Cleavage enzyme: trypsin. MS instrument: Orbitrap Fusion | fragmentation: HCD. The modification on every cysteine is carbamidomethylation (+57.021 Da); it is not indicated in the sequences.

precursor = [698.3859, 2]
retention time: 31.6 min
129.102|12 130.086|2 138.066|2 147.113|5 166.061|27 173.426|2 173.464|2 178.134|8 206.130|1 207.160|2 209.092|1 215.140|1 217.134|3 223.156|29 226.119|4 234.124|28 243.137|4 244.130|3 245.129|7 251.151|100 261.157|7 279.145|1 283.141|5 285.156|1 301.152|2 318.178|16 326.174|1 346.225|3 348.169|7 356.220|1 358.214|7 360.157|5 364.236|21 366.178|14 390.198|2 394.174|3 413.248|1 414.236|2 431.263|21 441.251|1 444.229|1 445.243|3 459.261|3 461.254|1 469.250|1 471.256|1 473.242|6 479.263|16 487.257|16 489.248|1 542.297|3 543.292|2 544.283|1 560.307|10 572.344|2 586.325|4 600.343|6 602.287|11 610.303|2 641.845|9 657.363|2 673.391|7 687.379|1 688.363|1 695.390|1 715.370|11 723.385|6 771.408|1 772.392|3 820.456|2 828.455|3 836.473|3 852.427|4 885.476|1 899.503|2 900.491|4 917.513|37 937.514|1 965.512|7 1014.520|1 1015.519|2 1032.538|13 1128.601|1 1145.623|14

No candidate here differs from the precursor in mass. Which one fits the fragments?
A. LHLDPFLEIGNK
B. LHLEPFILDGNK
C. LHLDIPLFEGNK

A = LHLDPFLEIGNK. A count of matched b and y ions gives 18 for A, 8 for B and 11 for C.

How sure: 0.99
What each peak is:
- 251.151: b2
- 917.513: y8
- 223.156: a2
- 364.236: b3
- 431.263: y4
- 487.257: int PFLE
- 479.263: b4
- 318.178: y3
- 366.178: int HLD
- 1145.623: y10
- 1032.538: y9
- 129.102: y1-H2O
- 560.307: y5
- 641.845: y11 2+
- 261.157: y2
- 965.512: b8
- 245.129: int PF
- 673.391: y6
- 358.214: int PFL
- 473.242: int LDPF
- 600.343: int PFLEI
- 723.385: b6
- 147.113: y1
- 360.157: int DPF
- 900.491: y8-NH3
- 243.137: int LE
- 217.134: int PF-CO
- 244.130: y2-NH3
- 836.473: b7
- 459.261: y8 2+
- 542.297: y5-H2O
- 346.225: b3-H2O
- 820.456: y7
- 130.086: y1-NH3
- 301.152: y3-NH3
- 657.363: int PFLEIG
- 899.503: y8-H2O
- 414.236: y4-NH3
- 1015.519: y9-NH3
- 937.514: a8
- 1128.601: y10-NH3
- 356.220: int LEI
- 461.254: b4-H2O
- 695.390: a6
- 285.156: int IGN
- 215.140: int LE-CO
- 1014.520: y9-H2O
- 326.174: int LDP